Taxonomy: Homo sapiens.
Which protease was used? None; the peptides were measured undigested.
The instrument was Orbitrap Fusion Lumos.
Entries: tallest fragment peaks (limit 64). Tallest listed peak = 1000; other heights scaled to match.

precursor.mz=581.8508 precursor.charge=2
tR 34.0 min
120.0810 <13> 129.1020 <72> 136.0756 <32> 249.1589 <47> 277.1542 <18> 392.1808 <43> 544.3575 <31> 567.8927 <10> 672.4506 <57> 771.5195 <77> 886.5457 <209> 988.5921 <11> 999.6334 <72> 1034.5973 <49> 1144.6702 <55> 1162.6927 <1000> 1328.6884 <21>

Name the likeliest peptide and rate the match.
1. YLDVKQRLK (prob. 0.99)

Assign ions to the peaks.
* 544.3575 = y4+
* 672.4506 = y5+ +K
* 771.5195 = y6+ +V
* 886.5457 = y7+ +D
* 999.6334 = y8+ +L
* 277.1542 = b2+ +YL
* 392.1808 = b3+ +D
* 129.1020 = y1-H2O+
* 249.1589 = a2+
* 1162.6927 = parent+
* 136.0756 = imm Y